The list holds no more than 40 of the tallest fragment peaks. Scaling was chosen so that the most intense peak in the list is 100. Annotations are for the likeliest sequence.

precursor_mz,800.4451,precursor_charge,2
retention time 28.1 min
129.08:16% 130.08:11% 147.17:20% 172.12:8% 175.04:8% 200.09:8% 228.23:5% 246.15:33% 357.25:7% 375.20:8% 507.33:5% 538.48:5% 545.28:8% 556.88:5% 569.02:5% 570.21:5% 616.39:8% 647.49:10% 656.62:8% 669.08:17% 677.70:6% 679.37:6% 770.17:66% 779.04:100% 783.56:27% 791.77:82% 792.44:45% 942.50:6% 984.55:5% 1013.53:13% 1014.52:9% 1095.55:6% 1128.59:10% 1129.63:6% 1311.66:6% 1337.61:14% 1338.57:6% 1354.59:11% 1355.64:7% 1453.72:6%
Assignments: 147.17 (y1), 246.15 (y2), 375.20 (y3), 545.28 (y5), 616.39 (y6), 942.50 (y9), 1013.53 (y10), 507.33 (y10 2+), 1128.59 (y11), 679.37 (y13 2+), 172.12 (b1), 984.55 (b9), 1354.59 (b13), 1453.72 (b14), 129.08 (y1-H2O), 228.23 (y2-H2O), 357.25 (y3-H2O), 1095.55 (b11-NH3), 1337.61 (b13-NH3), 791.77 (precursor-H2O 2+), 1014.52 (y10 isotope), 1129.63 (y11 isotope), 1338.57 (b13-NH3 isotope), 1355.64 (b13 isotope)
Call: (carb)-QATKDAGRIAGLEVK (favoured); else QATK(carb)DAGRIAGLEVK (outside chance)
Same sequence; the site is what is uncertain.
Observed mass: 1598.876 Da

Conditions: Proteins were cut into peptides with trypsin. Fragment spectra were generated by HCD and measured on Orbitrap Fusion. Low-resolution MS/MS; allow 0.5 m/z on fragment masses.